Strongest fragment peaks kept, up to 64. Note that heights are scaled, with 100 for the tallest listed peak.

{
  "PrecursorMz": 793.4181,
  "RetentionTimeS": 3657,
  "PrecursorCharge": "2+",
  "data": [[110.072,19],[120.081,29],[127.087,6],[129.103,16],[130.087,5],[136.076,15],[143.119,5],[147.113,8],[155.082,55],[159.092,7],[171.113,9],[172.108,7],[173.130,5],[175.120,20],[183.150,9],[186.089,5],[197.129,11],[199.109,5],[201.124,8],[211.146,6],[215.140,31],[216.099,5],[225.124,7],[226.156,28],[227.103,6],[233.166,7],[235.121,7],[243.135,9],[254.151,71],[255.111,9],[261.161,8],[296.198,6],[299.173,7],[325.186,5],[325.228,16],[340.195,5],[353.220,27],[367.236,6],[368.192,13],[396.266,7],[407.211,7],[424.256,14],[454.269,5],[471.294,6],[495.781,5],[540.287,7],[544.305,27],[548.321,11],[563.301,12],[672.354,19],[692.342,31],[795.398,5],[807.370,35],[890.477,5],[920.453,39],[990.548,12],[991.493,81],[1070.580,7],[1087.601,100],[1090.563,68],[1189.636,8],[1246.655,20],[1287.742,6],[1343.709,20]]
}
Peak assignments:
175.120 → y1
215.140 → a2
225.124 → b2-18
243.135 → b2
254.151 → int. PGV
353.220 → int. PGVV
367.236 → int. LPGV
407.211 → y3
424.256 → int. PGVVA
563.301 → y5
672.354 → y13(2+)
692.342 → y6
807.370 → y7
920.453 → y8
991.493 → y9
1090.563 → y10
1189.636 → y11
1246.655 → y12
1343.709 → y13
Sequence: ELPGVVALDEGVMTR, 99%
Mods: none; Chemical formula: C68H116N18O23S; Matched intensity: 48%; Backbone bonds with an ion: 11 of 14; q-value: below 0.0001; Neutral mass: 1584.822 Da

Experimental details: The proteins were cleaved with trypsin. Fragmented by HCD.